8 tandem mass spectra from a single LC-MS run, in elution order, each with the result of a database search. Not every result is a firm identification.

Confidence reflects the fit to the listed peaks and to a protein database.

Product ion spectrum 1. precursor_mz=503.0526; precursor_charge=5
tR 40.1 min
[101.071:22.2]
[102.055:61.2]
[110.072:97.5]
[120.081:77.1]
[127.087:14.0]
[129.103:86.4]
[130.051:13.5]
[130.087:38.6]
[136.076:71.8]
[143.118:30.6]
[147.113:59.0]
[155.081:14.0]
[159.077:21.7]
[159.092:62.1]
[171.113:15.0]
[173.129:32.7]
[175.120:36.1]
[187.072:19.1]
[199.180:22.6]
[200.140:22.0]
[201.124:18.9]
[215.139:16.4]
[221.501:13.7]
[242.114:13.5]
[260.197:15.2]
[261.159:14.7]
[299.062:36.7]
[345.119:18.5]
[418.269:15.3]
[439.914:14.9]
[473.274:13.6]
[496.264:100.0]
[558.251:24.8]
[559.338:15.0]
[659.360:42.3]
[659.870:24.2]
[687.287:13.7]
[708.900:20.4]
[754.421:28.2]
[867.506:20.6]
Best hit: [Acetyl]-M[Oxidation]TATGSGENSTVAEHLIAQHSAIK
Posterior probability: 90%
Explained intensity: 38% | Organism: Homo sapiens
Fragment assignments:
ion	m/z
y1	147.113
y2	260.197
y4	418.269
y7	754.421
y8	867.506
y12³⁺	439.914
y13²⁺	708.900
y1-H2O	129.103
y1-NH3	130.087
y4-NH3²⁺	201.124
immonium Q	101.071
immonium E	102.055
immonium H	110.072

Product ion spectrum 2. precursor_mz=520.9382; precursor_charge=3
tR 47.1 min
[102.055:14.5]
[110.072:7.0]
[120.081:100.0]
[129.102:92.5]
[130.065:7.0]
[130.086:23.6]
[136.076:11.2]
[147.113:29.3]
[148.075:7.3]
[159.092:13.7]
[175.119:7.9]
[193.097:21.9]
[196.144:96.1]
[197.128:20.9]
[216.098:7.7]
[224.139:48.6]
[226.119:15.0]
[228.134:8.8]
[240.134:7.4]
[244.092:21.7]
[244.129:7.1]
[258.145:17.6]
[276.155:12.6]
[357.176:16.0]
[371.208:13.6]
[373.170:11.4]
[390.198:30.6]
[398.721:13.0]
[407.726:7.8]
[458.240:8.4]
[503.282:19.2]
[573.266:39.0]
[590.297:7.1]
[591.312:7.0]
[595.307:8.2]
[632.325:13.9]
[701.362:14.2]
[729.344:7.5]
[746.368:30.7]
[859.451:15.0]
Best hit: [Gln->pyro-Glu]-QLFSDKLNEINEK
Posterior probability: 90%
Explained intensity: 54% | Organism: Homo sapiens
Fragment assignments:
ion	m/z
y1	147.113
y2	276.155
y3	390.198
y4	503.282
y5	632.325
y6	746.368
y7	859.451
y10²⁺	595.307
y1-H2O	129.102
y1-NH3	130.086
y2-H2O	258.145
y3-NH3	373.170
y6-NH3	729.344
a2	197.128
LNE internal	357.176
immonium E	102.055
immonium F	120.081

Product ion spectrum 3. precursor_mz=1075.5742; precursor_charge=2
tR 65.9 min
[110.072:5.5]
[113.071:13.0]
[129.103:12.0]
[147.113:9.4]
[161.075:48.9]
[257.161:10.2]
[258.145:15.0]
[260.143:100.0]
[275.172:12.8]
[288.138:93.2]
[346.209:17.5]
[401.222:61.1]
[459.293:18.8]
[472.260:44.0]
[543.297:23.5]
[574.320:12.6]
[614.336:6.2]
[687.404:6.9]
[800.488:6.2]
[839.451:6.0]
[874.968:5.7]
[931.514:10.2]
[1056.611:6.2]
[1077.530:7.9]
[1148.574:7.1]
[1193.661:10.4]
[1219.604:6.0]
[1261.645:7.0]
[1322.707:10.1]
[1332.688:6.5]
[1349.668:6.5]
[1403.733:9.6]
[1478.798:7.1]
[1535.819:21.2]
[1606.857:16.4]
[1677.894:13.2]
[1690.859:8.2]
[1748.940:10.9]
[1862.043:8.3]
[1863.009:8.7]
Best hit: [Acetyl]-M[Oxidation]VLAAAGGVEHQQLLDLAQK
Posterior probability: 90%
Explained intensity: 34% | Organism: Homo sapiens
Fragment assignments:
ion	m/z
y1	147.113
y2	275.172
y3	346.209
y4	459.293
y5	574.320
y6	687.404
y7	800.488
y9	1056.611
y10	1193.661
y11	1322.707
y13	1478.798
y14	1535.819
y15	1606.857
y16	1677.894
y16²⁺	839.451
y17	1748.940
y17²⁺	874.968
y18²⁺	931.514
y1-H2O	129.103
y2-H2O	257.161
y2-NH3	258.145
immonium H	110.072

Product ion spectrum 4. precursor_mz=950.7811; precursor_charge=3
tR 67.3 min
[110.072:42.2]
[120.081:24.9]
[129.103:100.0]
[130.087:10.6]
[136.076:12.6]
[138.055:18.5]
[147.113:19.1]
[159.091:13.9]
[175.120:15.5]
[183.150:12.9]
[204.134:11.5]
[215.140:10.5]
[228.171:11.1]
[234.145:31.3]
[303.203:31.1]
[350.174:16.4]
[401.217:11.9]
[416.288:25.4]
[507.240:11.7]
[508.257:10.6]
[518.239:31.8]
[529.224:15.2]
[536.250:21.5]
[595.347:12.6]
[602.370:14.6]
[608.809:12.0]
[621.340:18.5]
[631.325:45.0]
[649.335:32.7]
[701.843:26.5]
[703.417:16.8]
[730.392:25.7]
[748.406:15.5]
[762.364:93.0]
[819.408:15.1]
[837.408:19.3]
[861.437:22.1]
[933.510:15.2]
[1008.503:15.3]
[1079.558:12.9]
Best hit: KVMDEANLEFLNN[Deamidated]GEHFVPSAGTDSK
Posterior probability: 65%
Lower-ranked matches: KVMDEANLEFLN[Deamidated]NGEHFVPSAGTDSK 15%; KVMDEAN[Deamidated]LEFLNNGEHFVPSAGTDSK 10%
Organism: Homo sapiens
Fragment assignments (top candidate):
ion	m/z
y1	147.113
y2	234.145
y5	507.240
y8	762.364
y9	861.437
y10	1008.503
b2	228.171
y1-H2O	129.103
y1-NH3	130.087
PSAGTD internal	529.224
immonium H	110.072
immonium F	120.081

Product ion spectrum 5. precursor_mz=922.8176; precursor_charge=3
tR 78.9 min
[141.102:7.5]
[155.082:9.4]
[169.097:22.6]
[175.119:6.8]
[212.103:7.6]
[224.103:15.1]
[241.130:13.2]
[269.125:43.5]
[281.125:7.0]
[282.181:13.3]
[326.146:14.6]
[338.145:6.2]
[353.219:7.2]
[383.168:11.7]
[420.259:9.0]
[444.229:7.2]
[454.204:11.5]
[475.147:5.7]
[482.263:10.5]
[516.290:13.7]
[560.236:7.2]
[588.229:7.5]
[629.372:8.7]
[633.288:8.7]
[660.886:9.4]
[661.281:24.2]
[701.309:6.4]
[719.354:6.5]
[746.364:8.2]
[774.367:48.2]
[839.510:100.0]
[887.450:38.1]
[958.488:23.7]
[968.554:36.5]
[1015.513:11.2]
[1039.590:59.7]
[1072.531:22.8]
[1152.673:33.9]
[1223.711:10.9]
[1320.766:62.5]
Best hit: [Acetyl]-M[Oxidation]EYDGILIAGGPGNPALAEPLIQNVR
Posterior probability: 90%
Explained intensity: 63% | Organism: Homo sapiens
Fragment assignments:
ion	m/z
y1	175.119
y4	516.290
y5	629.372
y7	839.510
y7²⁺	420.259
y8	968.554
y9	1039.590
y10	1152.673
y11	1223.711
y12	1320.766
y12²⁺	660.886
PA-CO internal	141.102
GP internal	155.082
PA internal	169.097
NP internal	212.103
PGN internal	269.125
PAL internal	282.181
GPGN internal	326.146
PALA internal	353.219
PALAE internal	482.263

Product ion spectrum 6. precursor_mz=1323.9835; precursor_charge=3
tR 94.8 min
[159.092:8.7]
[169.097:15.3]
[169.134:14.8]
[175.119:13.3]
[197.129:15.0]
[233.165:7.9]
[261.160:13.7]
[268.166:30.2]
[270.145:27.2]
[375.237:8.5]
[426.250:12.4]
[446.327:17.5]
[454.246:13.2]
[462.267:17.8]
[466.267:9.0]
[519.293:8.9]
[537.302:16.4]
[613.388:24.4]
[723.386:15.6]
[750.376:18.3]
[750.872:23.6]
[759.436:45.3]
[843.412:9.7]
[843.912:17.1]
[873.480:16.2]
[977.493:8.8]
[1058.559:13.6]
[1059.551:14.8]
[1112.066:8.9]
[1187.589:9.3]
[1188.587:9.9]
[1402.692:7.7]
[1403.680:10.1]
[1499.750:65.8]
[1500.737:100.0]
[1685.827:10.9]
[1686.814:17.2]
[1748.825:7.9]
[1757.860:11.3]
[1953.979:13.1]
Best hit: LFATEATSDWLNANNVPATPVAWPSQEGQ[Deamidated]NPSLSSIR
Posterior probability: 70%
Lower-ranked matches: LFATEATSDWLNANNVPATPVAWPSQ[Deamidated]EGQNPSLSSIR 15%
Organism: Homo sapiens
Fragment assignments (top candidate):
ion	m/z
y1	175.119
y3	375.237
y4	462.267
y7	759.436
y8	873.480
y10	1059.551
y11	1188.587
y13	1403.680
y14	1500.737
y14²⁺	750.872
y15	1686.814
y15²⁺	843.912
y16	1757.860
y18	1953.979
y18²⁺	977.493
y21²⁺	1112.066
b2	261.160
b13-H2O	1402.692
a2	233.165
PA internal	169.097
VP-CO internal	169.134
VP internal	197.129
VPA internal	268.166
PAT internal	270.145
PVAW internal	454.246
PATPV internal	466.267
PATPVA internal	537.302
immonium W	159.092

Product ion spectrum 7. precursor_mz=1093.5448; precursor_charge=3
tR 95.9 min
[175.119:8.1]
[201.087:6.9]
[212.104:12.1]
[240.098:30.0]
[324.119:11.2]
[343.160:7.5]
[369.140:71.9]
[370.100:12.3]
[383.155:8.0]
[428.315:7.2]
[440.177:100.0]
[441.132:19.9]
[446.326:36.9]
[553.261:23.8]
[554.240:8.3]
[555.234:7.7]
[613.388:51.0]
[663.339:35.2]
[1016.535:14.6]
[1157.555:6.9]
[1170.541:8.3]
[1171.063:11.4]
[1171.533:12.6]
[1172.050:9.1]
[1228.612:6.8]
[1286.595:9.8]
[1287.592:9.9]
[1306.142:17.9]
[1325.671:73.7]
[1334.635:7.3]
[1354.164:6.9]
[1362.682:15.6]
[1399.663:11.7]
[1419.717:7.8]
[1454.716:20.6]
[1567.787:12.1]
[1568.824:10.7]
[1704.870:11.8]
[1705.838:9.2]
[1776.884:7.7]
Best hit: [Acetyl]-QAEAILSNQEYTLAHLEPPDSLEAAEAGIR
Posterior probability: 90%
Explained intensity: 30% | Organism: Homo sapiens
Fragment assignments:
ion	m/z
y1	175.119
y10	1016.535
y12	1228.612
y13	1325.671
y13²⁺	663.339
y14	1454.716
y15	1567.787
y16	1704.870
y24²⁺	1306.142
y25²⁺	1362.682
y25-NH3²⁺	1354.164
a3	343.160

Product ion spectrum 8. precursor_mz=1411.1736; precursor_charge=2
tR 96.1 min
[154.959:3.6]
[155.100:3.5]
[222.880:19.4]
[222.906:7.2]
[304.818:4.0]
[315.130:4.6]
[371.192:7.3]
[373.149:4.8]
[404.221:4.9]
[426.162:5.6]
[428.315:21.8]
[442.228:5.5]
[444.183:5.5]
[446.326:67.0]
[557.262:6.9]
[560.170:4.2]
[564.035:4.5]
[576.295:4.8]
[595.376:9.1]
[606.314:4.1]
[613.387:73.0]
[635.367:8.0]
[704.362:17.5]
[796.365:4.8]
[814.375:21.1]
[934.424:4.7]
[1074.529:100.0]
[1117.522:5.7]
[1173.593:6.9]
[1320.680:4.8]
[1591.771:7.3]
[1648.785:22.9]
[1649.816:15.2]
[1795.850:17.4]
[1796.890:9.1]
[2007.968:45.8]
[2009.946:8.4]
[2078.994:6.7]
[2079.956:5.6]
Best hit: LQ[Deamidated]QADWAPDFGPSSFVPSWGATATGAR
Posterior probability: 55%
Lower-ranked matches: LQQ[Deamidated]ADWAPDFGPSSFVPSWGATATGAR 35%
Organism: Homo sapiens
Fragment assignments (top candidate):
ion	m/z
y4	404.221
y8	704.362
y11	1074.529
y12	1173.593
y13	1320.680
y16	1591.771
y17	1648.785
y18	1795.850
y20	2007.968
y21	2078.994
b3	371.192
b4	442.228
b5	557.262
b7	814.375
b7-H2O	796.365
QAD internal	315.130
ADW internal	373.149

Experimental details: Species of origin: Homo sapiens. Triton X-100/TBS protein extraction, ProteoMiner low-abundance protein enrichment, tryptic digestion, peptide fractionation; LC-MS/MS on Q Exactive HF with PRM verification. Sample details: material: liver tissue; method: LC-MS/MS, Q Exactive HF. Protein cleavage by trypsin. Fragmentation mode: HCD.